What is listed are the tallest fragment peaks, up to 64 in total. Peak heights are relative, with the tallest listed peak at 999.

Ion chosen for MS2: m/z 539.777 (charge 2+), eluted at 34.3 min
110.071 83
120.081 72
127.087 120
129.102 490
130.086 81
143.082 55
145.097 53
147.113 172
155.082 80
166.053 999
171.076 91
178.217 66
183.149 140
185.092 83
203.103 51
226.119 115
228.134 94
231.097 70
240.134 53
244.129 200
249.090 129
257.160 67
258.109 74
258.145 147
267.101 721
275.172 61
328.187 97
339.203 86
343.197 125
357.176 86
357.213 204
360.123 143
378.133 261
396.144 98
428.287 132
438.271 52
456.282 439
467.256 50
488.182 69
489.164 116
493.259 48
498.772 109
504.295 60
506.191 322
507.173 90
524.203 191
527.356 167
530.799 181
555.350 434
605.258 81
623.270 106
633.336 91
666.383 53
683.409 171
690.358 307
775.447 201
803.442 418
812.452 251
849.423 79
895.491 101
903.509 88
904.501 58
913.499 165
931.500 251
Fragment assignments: {"y1": 166.05, "y2": 267.10, "y3": 396.14, "y4": 524.20, "y5": 623.27, "b2": 244.13, "b3": 357.21, "b4": 456.28, "b5": 555.35, "b6": 683.41, "b7": 812.45, "b8": 913.50, "y2-CH4SO": 203.10, "y2-H2O": 249.09, "y3-H2O": 378.13, "y4-H2O": 506.19, "y4-NH3": 507.17, "y5-H2O": 605.26, "b2-H2O": 226.12, "b3-H2O": 339.20, "b4-H2O": 438.27, "b6-NH3": 666.38, "b8-H2O": 895.49, "a4": 428.29, "a5": 527.36, "internal VQ": 228.13, "internal ET": 231.10, "internal QE": 258.11, "internal DIV": 328.19, "internal VQE": 357.18}
Putative peptide: KDIVVQETM(ox) (secure)
Calculated mass: 1077.5376 Da | Intensity explained: 58% | Order not shown by the fragments: K1-D2

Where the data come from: Species: Homo sapiens. Sample details: extract: HLA-I bound peptides (immunoprecipitation). Which protease was used? None; the peptides were measured undigested. Mass spectrometer: Orbitrap Fusion Lumos. Fragmentation method: HCD.